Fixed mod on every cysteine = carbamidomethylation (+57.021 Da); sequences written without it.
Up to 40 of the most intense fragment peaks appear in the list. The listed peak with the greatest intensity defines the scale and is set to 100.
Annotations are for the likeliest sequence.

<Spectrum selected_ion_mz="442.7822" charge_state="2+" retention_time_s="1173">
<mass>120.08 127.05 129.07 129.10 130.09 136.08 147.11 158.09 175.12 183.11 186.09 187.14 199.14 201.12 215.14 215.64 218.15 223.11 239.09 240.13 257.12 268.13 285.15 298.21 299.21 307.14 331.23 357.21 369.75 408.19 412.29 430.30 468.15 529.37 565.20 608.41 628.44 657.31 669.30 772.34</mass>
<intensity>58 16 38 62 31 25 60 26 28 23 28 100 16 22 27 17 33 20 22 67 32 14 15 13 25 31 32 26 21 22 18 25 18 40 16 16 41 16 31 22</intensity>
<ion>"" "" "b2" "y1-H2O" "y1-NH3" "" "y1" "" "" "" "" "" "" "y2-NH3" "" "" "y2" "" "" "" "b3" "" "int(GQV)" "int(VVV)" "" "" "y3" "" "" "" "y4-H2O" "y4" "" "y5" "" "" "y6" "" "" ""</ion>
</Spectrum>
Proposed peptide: AGQVVVLAK, 0.99
Chemical formula: C40H73N11O11 | Calculated monoisotopic mass: 883.5491 Da | Explained intensity: 39% | Cleavages seen: 7 of 8 | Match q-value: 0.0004 | Source protein: Mucin-2 (Fcgbpl1, E9PVG8) | Residues whose order the peaks leave open: A1-G2

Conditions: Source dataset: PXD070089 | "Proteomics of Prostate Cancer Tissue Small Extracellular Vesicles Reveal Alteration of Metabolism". Origin (species): Mus musculus. Recorded for this sample: material: prostate tissue small extracellular vesicles; extract: ultracentrifugation with iodixanol density cushion. The peptides result from digestion with trypsin. MS/MS on Q Exactive HF, fragmentation by HCD.